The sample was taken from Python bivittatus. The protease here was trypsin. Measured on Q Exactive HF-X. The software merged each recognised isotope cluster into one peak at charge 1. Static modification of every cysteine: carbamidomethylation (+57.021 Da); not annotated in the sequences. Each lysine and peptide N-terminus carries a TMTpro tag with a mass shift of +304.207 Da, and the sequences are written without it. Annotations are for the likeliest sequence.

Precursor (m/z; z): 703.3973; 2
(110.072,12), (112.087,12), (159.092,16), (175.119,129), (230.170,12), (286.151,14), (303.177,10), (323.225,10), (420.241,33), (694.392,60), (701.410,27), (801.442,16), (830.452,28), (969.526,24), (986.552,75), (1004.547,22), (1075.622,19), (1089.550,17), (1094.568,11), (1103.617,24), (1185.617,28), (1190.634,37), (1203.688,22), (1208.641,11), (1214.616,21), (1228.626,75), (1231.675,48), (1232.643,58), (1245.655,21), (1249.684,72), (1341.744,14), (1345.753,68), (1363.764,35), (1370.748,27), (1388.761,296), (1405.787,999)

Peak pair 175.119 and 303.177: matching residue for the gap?
They sit 128.058 apart, and that matches glutamine (Q) (residue mass 128.059).

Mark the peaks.
- 175.119: y1 +R
- 303.177: y2 +Q
- 701.410: y5 +LWV
- 830.452: y6 +E
- 986.552: y7 +R
- 420.241: b1 +D
- 1004.547: b5
- 1103.617: b6 +V
- 1231.675: b7 +Q
- 286.151: y2-17
- 969.526: y7-17
- 801.442: b4-17
- 1075.622: a6
- 1203.688: a7
- 694.392: precursor-18^2
- 1405.787: precursor
- 112.087: immonium R-17
- 159.092: immonium W

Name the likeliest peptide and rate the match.
DRELWVQR, confident

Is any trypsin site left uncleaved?
Cleavage was missed after R2, for a total of 1.